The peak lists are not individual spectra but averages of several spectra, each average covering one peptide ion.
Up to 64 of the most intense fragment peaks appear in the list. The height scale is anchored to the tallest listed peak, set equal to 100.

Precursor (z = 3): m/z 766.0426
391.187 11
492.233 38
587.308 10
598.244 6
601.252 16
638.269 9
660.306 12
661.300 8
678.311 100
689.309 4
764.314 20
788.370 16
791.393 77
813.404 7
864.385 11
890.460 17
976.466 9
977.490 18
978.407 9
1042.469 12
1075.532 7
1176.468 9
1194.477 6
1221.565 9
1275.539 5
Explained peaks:
y3 +ESR: 391.187
y4 +T: 492.233
y5 +W: 678.311
y6 +L: 791.393
y7 +V: 890.460
y8 +S: 977.490
y10 +DE: 1221.565
y17^2: 1042.469
b5: 587.308
b7 +PE: 813.404
b8 +Y: 976.466
b9 +V: 1075.532
y5-H2O: 660.306
internal-PYNPE: 601.252
internal-PYNPEY: 764.314
y5-H2O 13C: 661.300
Peptide call: LVPYNPEYVDESVLWTESR
Estimated confidence: very high, 99%
Share of listed intensity explained: 83%
Order taken from the database: L1-V2, P3-N5, P6-E7, D10-E11, E17-R19

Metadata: Species: Zea mays. These are CID spectra.